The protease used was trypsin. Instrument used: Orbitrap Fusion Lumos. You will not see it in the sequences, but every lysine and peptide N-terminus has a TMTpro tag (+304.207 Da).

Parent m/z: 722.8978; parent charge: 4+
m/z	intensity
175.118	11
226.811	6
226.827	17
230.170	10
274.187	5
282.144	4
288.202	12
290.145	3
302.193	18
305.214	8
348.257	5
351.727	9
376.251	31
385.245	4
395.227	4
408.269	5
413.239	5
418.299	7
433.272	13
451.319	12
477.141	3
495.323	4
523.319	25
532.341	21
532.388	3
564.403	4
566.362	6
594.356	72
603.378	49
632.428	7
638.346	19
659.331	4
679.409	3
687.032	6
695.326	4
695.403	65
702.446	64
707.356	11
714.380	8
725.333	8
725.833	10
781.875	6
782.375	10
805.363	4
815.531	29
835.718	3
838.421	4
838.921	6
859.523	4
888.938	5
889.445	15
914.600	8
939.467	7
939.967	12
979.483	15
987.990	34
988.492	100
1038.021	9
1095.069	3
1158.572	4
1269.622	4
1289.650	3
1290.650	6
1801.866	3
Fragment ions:
mz,ion
175.118,y1 +R
290.145,y2 +D
707.356,y5 +NFR
725.333,y11^2
781.875,y12^2 +L
838.421,y13^2 +L
888.938,y14^2 +T
939.467,y15^2 +T
987.990,y16^2 +P
433.272,b1 +Q
532.341,b2 +V
603.378,b3 +A
702.446,b4 +V
815.531,b5 +L
914.600,b6 +V
805.363,y6-NH3
979.483,y16-NH3^2
413.239,internal-PTTL
305.214,whole tag
725.833,y11^2 M+1
782.375,y12^2 M+1
838.921,y13^2 M+1
939.967,y15^2 M+1
Proposed peptide: QVAVLVPTTLLAQQHYDNFRDR (very strong, 99%)
Elemental formula: C123[13C]7H207N35[15N]2O37
Precursor mass error: -0.3 ppm
Cleavages seen: 14 of 21
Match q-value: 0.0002